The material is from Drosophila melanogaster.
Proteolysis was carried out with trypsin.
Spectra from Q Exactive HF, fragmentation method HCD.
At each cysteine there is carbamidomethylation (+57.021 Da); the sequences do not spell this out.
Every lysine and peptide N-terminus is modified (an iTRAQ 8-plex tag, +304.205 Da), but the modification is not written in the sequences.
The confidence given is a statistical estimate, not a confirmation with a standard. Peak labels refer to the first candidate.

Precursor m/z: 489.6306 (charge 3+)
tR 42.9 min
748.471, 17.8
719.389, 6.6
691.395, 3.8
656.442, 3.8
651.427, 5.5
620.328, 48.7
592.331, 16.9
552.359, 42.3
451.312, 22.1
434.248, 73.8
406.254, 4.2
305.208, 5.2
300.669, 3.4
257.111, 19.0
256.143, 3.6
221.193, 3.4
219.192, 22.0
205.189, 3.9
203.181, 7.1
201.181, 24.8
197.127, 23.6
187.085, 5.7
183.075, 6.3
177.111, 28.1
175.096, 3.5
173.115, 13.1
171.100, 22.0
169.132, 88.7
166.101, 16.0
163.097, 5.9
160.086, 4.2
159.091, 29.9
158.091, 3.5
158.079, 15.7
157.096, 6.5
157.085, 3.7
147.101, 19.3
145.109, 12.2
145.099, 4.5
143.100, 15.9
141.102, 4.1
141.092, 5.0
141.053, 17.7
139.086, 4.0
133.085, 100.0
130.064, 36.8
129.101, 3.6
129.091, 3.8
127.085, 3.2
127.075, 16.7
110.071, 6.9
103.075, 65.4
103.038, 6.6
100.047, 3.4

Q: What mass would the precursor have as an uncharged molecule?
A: 1465.870 Da = 3 × (m/z − 1.00728).

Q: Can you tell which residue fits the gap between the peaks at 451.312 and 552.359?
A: The residue mass of threonine (T) is 101.048, which matches the gap of 101.047.

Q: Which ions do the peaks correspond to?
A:
imm W: 159.091
tag ion: 305.208
a1: 406.254
b1: 434.248
y1: 451.312
y2: 552.359
a2: 592.331
b2: 620.328
y3: 651.427
a3: 691.395
b3: 719.389
y4: 748.471

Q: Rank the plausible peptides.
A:
1. EWVPVTK, probability 0.99

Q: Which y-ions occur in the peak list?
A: y1, y2, y3 and y4.

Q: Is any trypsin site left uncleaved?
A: No missed sites.

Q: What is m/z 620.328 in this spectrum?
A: Assignment for m/z 620.328: b2, i.e. the first 2 residues (EW), charge 1+.